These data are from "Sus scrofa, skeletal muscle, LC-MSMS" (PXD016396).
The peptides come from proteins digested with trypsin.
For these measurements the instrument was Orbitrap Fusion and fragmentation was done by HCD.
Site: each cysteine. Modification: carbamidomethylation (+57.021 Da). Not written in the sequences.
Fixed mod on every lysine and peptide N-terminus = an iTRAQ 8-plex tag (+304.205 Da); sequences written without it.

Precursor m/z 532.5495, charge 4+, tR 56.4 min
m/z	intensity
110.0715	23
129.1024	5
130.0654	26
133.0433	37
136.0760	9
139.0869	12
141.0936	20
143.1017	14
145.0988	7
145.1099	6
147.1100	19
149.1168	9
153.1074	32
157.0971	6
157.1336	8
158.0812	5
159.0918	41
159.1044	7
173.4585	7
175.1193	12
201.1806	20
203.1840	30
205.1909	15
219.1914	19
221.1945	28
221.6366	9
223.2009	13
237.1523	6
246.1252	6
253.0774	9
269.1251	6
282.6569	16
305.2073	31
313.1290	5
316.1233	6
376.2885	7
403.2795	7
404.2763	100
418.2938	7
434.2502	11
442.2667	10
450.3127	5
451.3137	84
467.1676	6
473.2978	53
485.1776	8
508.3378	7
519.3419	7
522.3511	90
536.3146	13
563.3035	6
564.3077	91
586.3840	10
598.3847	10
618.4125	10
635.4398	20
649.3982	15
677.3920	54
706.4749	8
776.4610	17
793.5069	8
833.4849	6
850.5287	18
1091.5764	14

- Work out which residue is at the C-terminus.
  K, that is, lysine.

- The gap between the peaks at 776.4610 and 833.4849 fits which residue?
  The gap is 57.0239, which matches glycine (G), residue mass 57.0215.

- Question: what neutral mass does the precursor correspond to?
  Evaluating 4 × (m/z − 1.00728) gives 2126.169 Da.

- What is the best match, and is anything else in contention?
  VCIVGSGNWGSAIAK (very strong, 99%)

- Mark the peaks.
  451.31,y(1)
522.35,y(2)
635.44,y(3)
706.47,y(4)
793.51,y(5)
850.53,y(6)
404.28,b(1)
564.31,b(2)
677.39,b(3)
776.46,b(4)
833.48,b(5)
1091.58,b(8)
618.41,y(3)-NH3
376.29,a(1)
536.31,a(2)
649.40,a(3)
129.10,VG-CO internal
157.10,VG internal
316.12,GSGN internal
133.04,imm. C(cam)
159.09,imm. W

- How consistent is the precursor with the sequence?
  Since the calculated m/z is 532.5515, the error works out to -3.7 ppm.